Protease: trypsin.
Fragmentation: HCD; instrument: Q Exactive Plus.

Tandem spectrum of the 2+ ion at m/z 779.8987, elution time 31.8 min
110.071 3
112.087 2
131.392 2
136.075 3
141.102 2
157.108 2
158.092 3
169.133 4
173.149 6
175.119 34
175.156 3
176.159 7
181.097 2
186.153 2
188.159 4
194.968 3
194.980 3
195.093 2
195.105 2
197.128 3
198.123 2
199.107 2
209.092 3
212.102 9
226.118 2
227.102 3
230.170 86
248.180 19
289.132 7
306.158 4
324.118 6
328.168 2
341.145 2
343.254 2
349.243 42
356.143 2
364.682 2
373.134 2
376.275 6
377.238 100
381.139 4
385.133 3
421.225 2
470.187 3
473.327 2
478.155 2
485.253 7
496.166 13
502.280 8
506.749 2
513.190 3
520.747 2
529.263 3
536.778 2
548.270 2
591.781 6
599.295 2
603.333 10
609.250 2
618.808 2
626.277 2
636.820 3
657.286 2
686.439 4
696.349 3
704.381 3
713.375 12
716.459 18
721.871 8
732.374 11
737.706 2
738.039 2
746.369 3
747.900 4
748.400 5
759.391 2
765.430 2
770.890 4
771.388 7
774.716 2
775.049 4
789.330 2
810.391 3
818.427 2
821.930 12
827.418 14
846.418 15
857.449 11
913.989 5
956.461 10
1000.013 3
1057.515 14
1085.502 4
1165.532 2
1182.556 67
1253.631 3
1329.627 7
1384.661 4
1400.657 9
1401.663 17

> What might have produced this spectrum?
[+229.1629]-FPEENPNPVMR (confidence 99%)

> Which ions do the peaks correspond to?
* 112.087 = immonium R-NH3
* 157.108 = y1-H2O+
* 158.092 = y1-NH3+
* 169.133 = internal PV-CO
* 175.119 = y1+
* 197.128 = internal PV
* 199.107 = internal PE-CO
* 209.092 = internal PE-H2O
* 212.102 = internal NP
* 227.102 = internal PE
* 230.170 = intact tag
* 289.132 = y2-NH3+
* 306.158 = y2+
* 328.168 = internal PVM
* 341.145 = internal ENP
* 349.243 = a1+
* 356.143 = internal PEE
* 373.134 = internal EEN
* 377.238 = b1+
* 470.187 = internal PEEN
* 485.253 = y4-NH3+
* 502.280 = y4+
* 591.781 = y10++
* 599.295 = y5-NH3+
* 603.333 = b3+
* 696.349 = y6-NH3+
* 704.381 = a4+
* 713.375 = y6+
* 732.374 = b4+
* 770.890 = precursor-H2O++
* 771.388 = precursor-NH3++
* 810.391 = y7-NH3+
* 818.427 = a5+
* 827.418 = y7+
* 846.418 = b5+
* 956.461 = y8+
* 1057.515 = b7+
* 1085.502 = y9+
* 1165.532 = y10-NH3+
* 1182.556 = y10+
* 1253.631 = b9+

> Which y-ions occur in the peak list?
y1, y2, y4, y6, y7, y8, y9 and y10.

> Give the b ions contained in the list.
b1, b3, b4, b5, b7 and b9.

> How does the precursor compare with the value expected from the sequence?
Taking 779.8979 as the calculated m/z, the error equals +1.0 ppm.